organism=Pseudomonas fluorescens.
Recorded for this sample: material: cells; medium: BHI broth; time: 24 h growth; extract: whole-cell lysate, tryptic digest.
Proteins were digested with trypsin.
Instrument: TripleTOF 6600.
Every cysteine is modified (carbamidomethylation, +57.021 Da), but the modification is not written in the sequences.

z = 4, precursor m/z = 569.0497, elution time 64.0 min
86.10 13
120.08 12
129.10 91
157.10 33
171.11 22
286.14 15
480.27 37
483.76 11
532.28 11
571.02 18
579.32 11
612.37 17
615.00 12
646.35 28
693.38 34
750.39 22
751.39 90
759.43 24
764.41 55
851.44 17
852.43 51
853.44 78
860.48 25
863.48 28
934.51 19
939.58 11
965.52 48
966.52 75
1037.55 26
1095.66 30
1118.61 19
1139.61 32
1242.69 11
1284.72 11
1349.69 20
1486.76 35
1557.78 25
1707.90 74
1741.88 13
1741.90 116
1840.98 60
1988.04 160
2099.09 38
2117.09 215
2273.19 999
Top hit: GVEFVALAHGDDKAVANVHAPR
Confidence in the match: near certain, 99%
Molecular formula: C100H157N31O30; Monoisotopic mass: 2272.1713 Da; Explained intensity: 36%; Observed mass: 2272.170 Da; Order taken from the database: G1-V2, A6-L7, G10-K13, N17-V18, H19-P21
Ions assigned:
- 2117.09: y20
- 1988.04: y19
- 1741.90: y17
- 129.10: a2
- 1840.98: y18
- 764.41: y7
- 2099.09: b21
- 480.27: y4
- 1486.76: y14
- 693.38: y6
- 157.10: b2
- 863.48: y8
- 1557.78: y15
- 1349.69: y13
- 934.51: y9
- 286.14: b3
- 86.10: imm L/I
- 120.08: imm F
- 532.28: b5